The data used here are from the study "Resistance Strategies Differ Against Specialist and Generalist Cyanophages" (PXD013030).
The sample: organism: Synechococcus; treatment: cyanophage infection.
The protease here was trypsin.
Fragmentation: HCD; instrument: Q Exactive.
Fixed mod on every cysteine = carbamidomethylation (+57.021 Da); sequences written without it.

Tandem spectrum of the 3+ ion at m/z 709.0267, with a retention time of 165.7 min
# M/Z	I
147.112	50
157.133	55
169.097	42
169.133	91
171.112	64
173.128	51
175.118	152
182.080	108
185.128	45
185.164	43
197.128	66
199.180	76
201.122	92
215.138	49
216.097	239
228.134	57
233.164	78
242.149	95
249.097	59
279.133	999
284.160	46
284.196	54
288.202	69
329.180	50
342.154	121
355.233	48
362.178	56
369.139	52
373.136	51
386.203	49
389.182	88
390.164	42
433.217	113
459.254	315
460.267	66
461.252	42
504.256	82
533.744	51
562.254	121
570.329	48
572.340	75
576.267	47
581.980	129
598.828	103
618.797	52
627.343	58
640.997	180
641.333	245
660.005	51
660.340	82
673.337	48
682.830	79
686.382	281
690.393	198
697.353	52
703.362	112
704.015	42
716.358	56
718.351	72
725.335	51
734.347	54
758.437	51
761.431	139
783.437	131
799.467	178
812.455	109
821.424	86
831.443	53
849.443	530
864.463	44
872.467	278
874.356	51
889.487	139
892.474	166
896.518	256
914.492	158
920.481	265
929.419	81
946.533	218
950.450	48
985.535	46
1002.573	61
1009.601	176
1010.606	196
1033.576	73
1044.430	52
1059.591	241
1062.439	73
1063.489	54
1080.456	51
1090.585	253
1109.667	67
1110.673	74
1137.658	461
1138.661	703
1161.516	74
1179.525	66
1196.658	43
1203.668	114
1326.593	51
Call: FGHCSLNIHGLQAPVFTAR - 0.99
Modified residues: only the fixed ones | Theoretical neutral mass: 2124.0687 Da | Intensity explained: 24% | Bond coverage: 11 of 18 | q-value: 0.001 | Measured neutral mass: 2124.058 Da | Order not shown by the fragments: S5-I8, P14-A18
What each peak is: y1 175.118, y6 690.393, y7 761.431, y8 889.487, y9 1002.573, y10 1059.591, y11 1196.658, y11^2 598.828, y15^2 812.455, y16^2 892.474, y17^3 640.997, y18^3 660.005, b3 342.154, b8 929.419, b9^2 533.744, b10^2 562.254, b11^2 618.797, b12^2 682.830, b13^2 718.351, y8-17 872.467, y9-17 985.535, prec-17^3 703.362, y17^3 M+1 641.333, y18^3 M+1 660.340